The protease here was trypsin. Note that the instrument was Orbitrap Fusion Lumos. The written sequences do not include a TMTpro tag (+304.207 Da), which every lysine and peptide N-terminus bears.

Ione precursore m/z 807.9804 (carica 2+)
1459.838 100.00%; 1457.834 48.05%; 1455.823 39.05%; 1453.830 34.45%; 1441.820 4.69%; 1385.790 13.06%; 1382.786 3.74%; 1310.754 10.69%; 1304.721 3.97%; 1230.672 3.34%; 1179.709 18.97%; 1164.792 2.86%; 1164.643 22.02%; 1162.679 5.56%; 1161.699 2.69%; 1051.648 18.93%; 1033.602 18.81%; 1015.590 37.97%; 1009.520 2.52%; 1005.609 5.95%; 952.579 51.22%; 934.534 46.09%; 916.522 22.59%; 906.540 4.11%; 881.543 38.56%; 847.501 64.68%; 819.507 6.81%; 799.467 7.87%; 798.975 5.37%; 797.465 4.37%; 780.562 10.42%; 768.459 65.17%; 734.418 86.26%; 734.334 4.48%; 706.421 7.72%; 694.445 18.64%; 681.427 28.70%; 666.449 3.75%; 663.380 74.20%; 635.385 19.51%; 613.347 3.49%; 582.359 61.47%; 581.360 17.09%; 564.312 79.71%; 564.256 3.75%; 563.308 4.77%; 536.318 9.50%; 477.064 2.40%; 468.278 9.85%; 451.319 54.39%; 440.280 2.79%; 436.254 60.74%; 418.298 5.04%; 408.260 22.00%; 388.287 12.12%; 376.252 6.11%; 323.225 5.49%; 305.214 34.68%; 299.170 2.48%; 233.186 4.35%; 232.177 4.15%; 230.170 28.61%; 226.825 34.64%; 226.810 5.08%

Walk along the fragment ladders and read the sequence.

Given a precursor m/z of 807.9804 and a charge of 2+, the neutral mass equals 1613.946 Da.

From the C-terminus, the y series, with water plus one proton (19.018) as its origin:
y1 451.319: +432.301 = K(+304.21)
y2 582.359: +131.040 = M
y3 681.427: +99.068 = V
y4 768.459: +87.032 = S
y5 881.543: +113.084 = L/I
y6 952.579: +71.036 = A
y7 1051.648: +99.069 = V
y8 1179.709: +128.061 = Q
The gap from the last y ion to the whole peptide (MH+) is 435.24, which corresponds to M with the terminal +304.21

The b ions, taken from the N-terminus, build up from a proton (1.007):
b1 436.254: +435.247 = M with the terminal +304.21
b2 564.312: +128.058 = Q
b3 663.380: +99.068 = V
b4 734.418: +71.038 = A
b5 847.501: +113.083 = L/I
b6 934.534: +87.033 = S
b7 1033.602: +99.068 = V
b8 1164.643: +131.041 = M
From the last b ion up to MH+ less water: 432.30 = K(+304.21)

Peptide matched to the spectrum: MQVALSVMK, computed mass 1613.949 Da. The steps do not tell L from I, so the letters chosen there are not shown by the ladders.

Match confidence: very high
Ion assignments:
int(QVA): 299.170
intact tag: 305.214
a1: 408.260
b1: 436.254
y1: 451.319
y6-NH3 2+: 468.278
a2: 536.318
b2: 564.312
y2: 582.359
a3: 635.385
b3: 663.380
y3: 681.427
a4: 706.421
b4: 734.418
y4: 768.459
parent-H2O 2+: 798.975
parent-NH3 2+: 799.467
a5: 819.507
b5: 847.501
y5: 881.543
a6: 906.540
b6-H2O: 916.522
b6: 934.534
y6: 952.579
a7: 1005.609
b7-H2O: 1015.590
b7: 1033.602
y7: 1051.648
y8-H2O: 1161.699
y8-NH3: 1162.679
b8: 1164.643
y8: 1179.709